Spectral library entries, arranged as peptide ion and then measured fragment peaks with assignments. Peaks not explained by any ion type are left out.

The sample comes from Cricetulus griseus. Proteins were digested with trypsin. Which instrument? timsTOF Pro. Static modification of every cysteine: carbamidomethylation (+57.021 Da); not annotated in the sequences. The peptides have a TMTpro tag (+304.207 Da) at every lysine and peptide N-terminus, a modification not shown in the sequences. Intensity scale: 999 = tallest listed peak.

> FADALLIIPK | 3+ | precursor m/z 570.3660
```
(120.0820 107) (imm F)
(274.6870 35) (y(2)²⁺)
(305.2150 19) (cleaved tag)
(424.2840 28) (a(1))
(451.3190 205) (y(1))
(452.2850 88) (b(1))
(523.3180 85) (b(2))
(548.3710 653) (y(2))
(638.3450 798) (b(3))
(661.4520 73) (y(3))
(681.3870 137) (a(4))
(709.3830 999) (b(4))
(774.5390 15) (y(4))
(794.4720 155) (a(5))
(804.4600 17) (b(5)-H2O)
(822.4660 746) (b(5))
(907.5580 13) (a(6))
(935.5470 157) (b(6))
```
Est. probability: 0.99

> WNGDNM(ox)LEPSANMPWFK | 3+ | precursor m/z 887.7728
```
(159.0920 228) (imm W)
(370.1730 92) (internal PSAN)
(451.3190 144) (y(1))
(491.2920 44) (b(1))
(501.2110 100) (internal PSANM)
(598.3860 289) (y(2))
(777.3880 79) (b(4))
(784.4660 116) (y(3))
(881.5170 999) (y(4))
(1012.5620 64) (y(5))
(1020.4460 57) (b(6)-H2O)
(1038.4530 593) (b(6))
(1151.5551 96) (b(7))
(1216.5890 81) (b(8)-CH4SO)
(1262.5620 29) (b(8)-H2O)
(1280.5850 268) (b(8))
(1780.7939 226) (b(13))
```
Est. probability: 0.99

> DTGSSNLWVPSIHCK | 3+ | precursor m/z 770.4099
```
(110.0720 585) (imm H)
(159.0930 999) (imm W)
(289.1140 59) (internal SSN)
(420.2460 70) (b(1))
(451.3250 128) (y(1))
(578.3080 64) (b(3))
(611.3470 314) (y(2))
(665.3400 107) (b(4))
(734.3610 53) (b(5)-H2O)
(748.4090 442) (y(3))
(752.3750 150) (b(5))
(848.4100 43) (b(6)-H2O)
(861.4950 48) (y(4))
(866.4190 674) (b(6))
(948.5220 110) (y(5))
(951.5040 106) (a(7))
(979.5010 721) (b(7))
(1045.5730 913) (y(6))
(1144.6620 82) (y(7))
(1165.5811 248) (b(8))
```
Est. probability: 0.99

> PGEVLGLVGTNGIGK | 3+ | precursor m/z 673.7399
```
(451.3150 75) (y(1))
(508.3400 582) (y(2))
(560.3390 65) (a(3))
(588.3290 438) (b(3))
(621.4260 52) (y(3))
(659.4030 95) (a(4))
(669.3890 26) (b(4)-H2O)
(678.4430 244) (y(4))
(687.3970 761) (b(4))
(792.4870 67) (y(5))
(800.4810 174) (b(5))
(857.5020 999) (b(6))
(933.5340 42) (y(7)-NH3)
(942.5910 88) (a(7))
(950.5600 59) (y(7))
(970.5850 261) (b(7))
(1069.6510 46) (b(8))
(1380.7700 37) (b(12)-H2O)
```
Est. probability: 0.99